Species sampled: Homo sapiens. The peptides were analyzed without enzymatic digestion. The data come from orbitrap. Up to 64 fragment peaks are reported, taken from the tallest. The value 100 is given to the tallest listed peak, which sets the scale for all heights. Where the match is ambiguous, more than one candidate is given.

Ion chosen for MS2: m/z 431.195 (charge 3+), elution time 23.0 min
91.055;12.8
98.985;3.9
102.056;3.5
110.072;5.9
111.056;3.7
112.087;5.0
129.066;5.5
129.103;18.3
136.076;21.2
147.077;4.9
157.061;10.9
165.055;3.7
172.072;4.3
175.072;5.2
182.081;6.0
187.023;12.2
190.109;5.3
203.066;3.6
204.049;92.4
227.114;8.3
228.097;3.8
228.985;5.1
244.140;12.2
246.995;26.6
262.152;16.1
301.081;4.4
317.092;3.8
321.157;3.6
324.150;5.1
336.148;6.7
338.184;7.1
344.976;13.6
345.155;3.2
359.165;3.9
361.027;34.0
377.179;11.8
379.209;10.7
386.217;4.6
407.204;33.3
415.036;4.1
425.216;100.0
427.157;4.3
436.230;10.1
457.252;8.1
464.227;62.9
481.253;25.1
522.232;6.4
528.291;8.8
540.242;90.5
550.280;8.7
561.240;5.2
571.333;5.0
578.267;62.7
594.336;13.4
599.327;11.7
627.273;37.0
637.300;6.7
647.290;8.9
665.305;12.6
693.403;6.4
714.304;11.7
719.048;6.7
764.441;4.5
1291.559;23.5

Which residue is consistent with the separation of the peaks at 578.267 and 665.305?
A residue mass of 87.032, that of serine (S), matches the observed gap of 87.038.

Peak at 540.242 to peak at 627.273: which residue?
The distance between the peaks is 87.031, which fits the residue mass of serine (S), 87.032.

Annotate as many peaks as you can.
imm(R-17): 112.087
imm(Y): 136.076
internal-SS-28: 147.077
internal-SS-18: 157.061
internal-GN: 172.072
internal-SS: 175.072
y1: 182.081
internal-SD: 203.066
b2-17: 227.114
b2: 244.140
y2-17: 321.157
b6-18^2: 324.150
y2: 338.184
internal-DSR: 359.165
a3: 379.209
b3: 407.204
y3: 425.216
a4: 436.230
b4: 464.227
y4-18: 522.232
y4: 540.242
b5-17: 561.240
b5: 578.267
y5: 627.273
b6-18: 647.290
b6: 665.305
y6: 714.304

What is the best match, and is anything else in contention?
RSYGNSSDSRY
Conf.: almost certain, 99%

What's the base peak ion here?
The ion y3 accounts for m/z 425.216: the last 3 residues (SRY), charge 1+.

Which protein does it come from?
Selenoprotein K (SELENOK, Q9Y6D0), residues 50 to 60.